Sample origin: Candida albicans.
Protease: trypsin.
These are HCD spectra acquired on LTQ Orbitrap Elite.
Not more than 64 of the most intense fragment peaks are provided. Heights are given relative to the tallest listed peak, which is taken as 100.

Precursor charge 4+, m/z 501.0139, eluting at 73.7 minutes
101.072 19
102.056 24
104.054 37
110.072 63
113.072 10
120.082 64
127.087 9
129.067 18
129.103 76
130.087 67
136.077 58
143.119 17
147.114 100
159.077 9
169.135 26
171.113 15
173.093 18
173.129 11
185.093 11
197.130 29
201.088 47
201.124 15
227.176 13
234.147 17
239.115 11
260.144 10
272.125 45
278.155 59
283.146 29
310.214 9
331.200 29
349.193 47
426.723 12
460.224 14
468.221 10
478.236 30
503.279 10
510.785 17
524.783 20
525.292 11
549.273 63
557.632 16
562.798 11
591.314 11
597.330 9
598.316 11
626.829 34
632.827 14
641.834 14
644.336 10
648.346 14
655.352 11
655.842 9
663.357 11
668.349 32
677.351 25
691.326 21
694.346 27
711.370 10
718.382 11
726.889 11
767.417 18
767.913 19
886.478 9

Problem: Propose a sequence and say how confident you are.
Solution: AGTTHLDRPVFGTVAEAMK [confident, 99%]

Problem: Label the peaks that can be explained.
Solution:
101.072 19 a2
102.056 24 imm(E)
104.054 37 imm(M)
110.072 63 imm(H)
113.072 10 unknown
120.082 64 imm(F)
127.087 9 unknown
129.067 18 b2
129.103 76 y1-H2O
130.087 67 y1-NH3
136.077 58 unknown
143.119 17 internal VA-CO
147.114 100 y1
159.077 9 internal GT
169.135 26 internal PV-CO
171.113 15 internal VA
173.093 18 internal AE-CO
173.129 11 internal TV-CO
185.093 11 unknown
197.130 29 internal PV
201.088 47 internal AE
201.124 15 internal TV
227.176 13 unknown
234.147 17 unknown
239.115 11 internal TH
260.144 10 y2-H2O
272.125 45 internal AEA
278.155 59 y2
283.146 29 unknown
310.214 9 unknown
331.200 29 unknown
349.193 47 y3
426.723 12 b8++
460.224 14 y4-H2O
468.221 10 b5
478.236 30 y4
503.279 10 unknown
510.785 17 unknown
524.783 20 b10++
525.292 11 unknown
549.273 63 y5
557.632 16 y15+++
562.798 11 unknown
591.314 11 y16+++
597.330 9 unknown
598.316 11 b11++
626.829 34 b12++
632.827 14 unknown
641.834 14 unknown
644.336 10 unknown
648.346 14 y6
655.352 11 unknown
655.842 9 unknown
663.357 11 unknown
668.349 32 b13-H2O++
677.351 25 b13++
691.326 21 unknown
694.346 27 unknown
711.370 10 unknown
718.382 11 b14-NH3++
726.889 11 b14++
767.417 18 y14++
767.913 19 y14++ M+1
886.478 9 unknown

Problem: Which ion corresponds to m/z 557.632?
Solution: The peak at m/z 557.632 comes from y15+++, that is, the last 15 residues (HLDRPVFGTVAEAMK), charge 3+.